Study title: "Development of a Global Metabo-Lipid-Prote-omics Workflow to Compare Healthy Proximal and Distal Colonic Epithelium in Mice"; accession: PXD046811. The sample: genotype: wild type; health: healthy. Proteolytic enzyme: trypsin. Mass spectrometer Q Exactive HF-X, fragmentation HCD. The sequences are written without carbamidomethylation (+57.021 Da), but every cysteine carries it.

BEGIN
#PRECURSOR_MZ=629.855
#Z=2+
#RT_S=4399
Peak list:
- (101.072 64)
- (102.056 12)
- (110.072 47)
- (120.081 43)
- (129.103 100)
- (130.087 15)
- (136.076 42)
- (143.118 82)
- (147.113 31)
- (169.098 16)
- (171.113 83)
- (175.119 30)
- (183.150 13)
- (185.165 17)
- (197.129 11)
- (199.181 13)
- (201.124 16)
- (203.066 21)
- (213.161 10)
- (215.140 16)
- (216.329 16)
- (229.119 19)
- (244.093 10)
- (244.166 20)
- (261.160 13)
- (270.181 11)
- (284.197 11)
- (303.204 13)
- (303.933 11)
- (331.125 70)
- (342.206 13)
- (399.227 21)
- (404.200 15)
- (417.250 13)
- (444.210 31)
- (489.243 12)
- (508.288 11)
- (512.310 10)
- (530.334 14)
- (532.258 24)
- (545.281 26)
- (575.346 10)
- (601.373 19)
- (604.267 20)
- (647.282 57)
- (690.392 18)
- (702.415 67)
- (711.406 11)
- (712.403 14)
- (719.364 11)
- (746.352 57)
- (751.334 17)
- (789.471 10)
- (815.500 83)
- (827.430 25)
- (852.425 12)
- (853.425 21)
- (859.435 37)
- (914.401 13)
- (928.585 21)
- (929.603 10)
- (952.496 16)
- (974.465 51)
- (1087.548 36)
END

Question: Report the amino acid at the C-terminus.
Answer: K, lysine.

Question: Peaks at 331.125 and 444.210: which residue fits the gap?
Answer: The gap is 113.085, which matches leucine or isoleucine (L/I), residue mass 113.084.

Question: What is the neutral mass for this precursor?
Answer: Neutral mass: 1257.695 Da; formula: (m/z − 1.00728) × 2.

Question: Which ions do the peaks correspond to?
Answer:
mz,ion
147.113,y1 +K
303.204,y3 +GV
417.250,y4 +N
530.334,y5 +I
601.373,y6 +A
702.415,y7 +T
815.500,y8 +I
928.585,y9 +I
203.066,b2 +SD
331.125,b3 +Q
444.210,b4 +I
129.103,y1-H2O
130.087,y1-NH3
101.072,Q immonium

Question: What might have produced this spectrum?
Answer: SDQIITAINGVK (99%)

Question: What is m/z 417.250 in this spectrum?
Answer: The m/z 417.250 peak is y4, meaning the last 4 residues (NGVK), charge 1+.

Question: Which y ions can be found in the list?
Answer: y1, y3, y4, y5, y6, y7, y8 and y9.